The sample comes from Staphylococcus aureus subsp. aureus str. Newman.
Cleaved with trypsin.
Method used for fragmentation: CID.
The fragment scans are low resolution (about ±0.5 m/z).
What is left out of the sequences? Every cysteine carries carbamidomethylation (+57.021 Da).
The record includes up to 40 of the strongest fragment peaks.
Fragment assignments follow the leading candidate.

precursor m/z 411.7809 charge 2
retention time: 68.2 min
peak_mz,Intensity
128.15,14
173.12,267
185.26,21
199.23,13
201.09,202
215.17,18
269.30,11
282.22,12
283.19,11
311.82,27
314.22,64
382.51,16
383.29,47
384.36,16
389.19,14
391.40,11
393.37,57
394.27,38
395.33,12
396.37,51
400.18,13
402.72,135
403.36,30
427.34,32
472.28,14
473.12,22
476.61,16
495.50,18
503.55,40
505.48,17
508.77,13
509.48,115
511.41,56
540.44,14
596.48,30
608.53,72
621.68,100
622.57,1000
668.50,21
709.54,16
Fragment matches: 622.57: y5; 173.12: a2; 201.09: b2; 402.72: precursor-18^2+; 509.48: y4; 314.22: b3; 396.37: y3; 427.34: b4; 311.82: y5^2+; 668.50: b6
Suggested sequence: SILILQK[Label:13C(6)15N(2)], probable
PTMs: a heavy SILAC label on K7; Molecular formula: C32[13C]6H71N7[15N]2O10; Share of listed intensity explained: 71%; Cleavages seen: 4 of 6; Residues the ladder does not order: S1-I2, L5-Q6